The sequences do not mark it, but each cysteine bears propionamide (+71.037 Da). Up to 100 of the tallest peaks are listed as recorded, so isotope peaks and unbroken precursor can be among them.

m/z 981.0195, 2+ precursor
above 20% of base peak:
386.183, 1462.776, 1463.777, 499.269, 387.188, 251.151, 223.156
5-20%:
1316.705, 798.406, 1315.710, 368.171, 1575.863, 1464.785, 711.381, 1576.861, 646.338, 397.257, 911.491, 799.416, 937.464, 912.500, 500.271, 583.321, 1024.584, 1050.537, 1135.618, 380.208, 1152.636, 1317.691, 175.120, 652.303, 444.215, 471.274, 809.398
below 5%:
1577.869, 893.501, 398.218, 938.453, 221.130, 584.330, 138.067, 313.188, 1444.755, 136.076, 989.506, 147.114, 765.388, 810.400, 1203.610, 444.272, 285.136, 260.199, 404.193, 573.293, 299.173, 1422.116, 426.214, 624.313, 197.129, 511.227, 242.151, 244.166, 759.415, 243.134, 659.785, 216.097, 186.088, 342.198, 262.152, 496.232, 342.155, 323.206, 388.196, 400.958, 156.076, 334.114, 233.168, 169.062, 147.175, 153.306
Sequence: TFHIFYQLLSGAGEHLK
Probability correct: 99%
Modified residues: none
Formula: C93H137N23O24
Theoretical neutral mass: 1960.0207 Da
Mass error: +1.9 ppm
Intensity explained: 79%
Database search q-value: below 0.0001
From protein: Myosin-10 (MYH10, P35580)
Protein positions: 280-296
Species: Homo sapiens
Precursor neutral mass: 1960.024 Da
Stretches of unproven order: T1-H3, G11-A12, G13-E14
Fragment ions: 147.114 y1, 260.199 y2, 397.257 y3, 583.321 y5, 711.381 y7, 798.406 y8, 911.491 y9, 1024.584 y10, 1152.636 y11, 1315.710 y12, 1462.776 y13, 1575.863 y14, 386.183 b3, 499.269 b4, 646.338 b5, 809.398 b6, 937.464 b7, 1050.537 b8, 893.501 y9-H2O, 1135.618 y11-NH3, 1444.755 y13-H2O, 368.171 b3-H2O, 221.130 a2, 471.274 a4, 186.088 int GAG, 216.097 int SGA, 223.156 int HI-CO, 242.151 int QL, 251.151 int HI, 285.136 int FH, 398.218 int FHI, 136.076 immonium Y, 387.188 b3 M+1, 500.271 b4 M+1, 799.416 y8 M+1, 810.400 b6 M+1, 912.500 y9 M+1, 1316.705 y12 M+1, 1463.777 y13 M+1, 1464.785 y13 M+2, 1576.861 y14 M+1, 1577.869 y14 M+2

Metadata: The origin of the sample is Homo sapiens. Experimental condition: material: primary hepatic stellate cells; treatment: vehicle (PBS); time: 2 h; extract: anti-His tag co-immunoprecipitation. Digested with trypsin. Data were collected with HCD fragmentation on Orbitrap Fusion.